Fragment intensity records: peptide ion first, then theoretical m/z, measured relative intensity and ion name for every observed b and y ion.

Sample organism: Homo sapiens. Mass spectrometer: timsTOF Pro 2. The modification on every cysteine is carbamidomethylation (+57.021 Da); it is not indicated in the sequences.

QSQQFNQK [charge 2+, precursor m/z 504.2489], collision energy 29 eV
216.098 44 b2
275.171 13 y2
344.156 40 b3
389.214 34 y3
536.283 100 y4
619.283 39 b5
664.341 51 y5
792.400 63 y6
861.385 23 b7
879.432 59 y7

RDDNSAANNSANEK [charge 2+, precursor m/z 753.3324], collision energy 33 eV
387.162 22 b3
390.198 92 y3
501.205 45 b4
588.237 41 b5
659.274 47 b6
844.354 78 b8
918.428 20 y9
958.397 100 b9

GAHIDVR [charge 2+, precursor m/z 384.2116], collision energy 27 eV
266.125 18 b3
274.187 100 y2
379.209 12 b4
389.214 35 y3
494.236 12 b5
502.298 45 y4
593.304 5 b6
639.357 38 y5

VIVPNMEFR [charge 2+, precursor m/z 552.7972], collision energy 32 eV
322.187 38 y2
451.230 79 y3
582.270 31 y4
696.313 37 y5
793.366 100 y6
892.435 45 y7

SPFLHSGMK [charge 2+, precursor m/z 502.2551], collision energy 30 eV
278.153 13 y2
332.160 45 b3
335.175 27 y3
422.207 89 y4
445.245 32 b4
559.266 100 y5
582.303 15 b5
669.336 6 b6
672.350 70 y6
726.357 7 b7
819.418 75 y7
857.397 32 b8
916.471 15 y8

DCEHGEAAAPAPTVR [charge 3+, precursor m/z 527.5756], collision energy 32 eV
274.187 42 y2
320.692 75 y6(2+)
375.235 34 y3
472.288 100 y4
543.325 14 y5
599.188 43 b5
711.415 33 y7
728.230 77 b6

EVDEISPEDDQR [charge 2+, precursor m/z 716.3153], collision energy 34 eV
229.118 20 b2
303.178 10 y2
344.145 38 b3
418.204 19 y3
473.188 33 b4
533.231 27 y4
586.272 19 b5
673.304 21 b6
759.327 84 y6
846.359 100 y7
959.443 25 y8
1088.485 18 y9
1203.512 28 y10

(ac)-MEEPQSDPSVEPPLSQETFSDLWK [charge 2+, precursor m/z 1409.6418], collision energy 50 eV
333.192 19 y2
432.144 69 b3
446.276 38 y3
529.196 18 b4
561.303 100 y4
648.335 16 y5
657.255 34 b5
744.287 14 b6
795.404 64 y6
859.314 59 b7
896.451 32 y7
1142.467 15 b10
1547.774 69 y13

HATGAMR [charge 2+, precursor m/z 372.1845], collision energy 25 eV
209.103 5 b2
306.159 13 y2
310.151 6 b3
367.172 12 b4
434.218 26 y4
438.210 6 b5
535.266 100 y5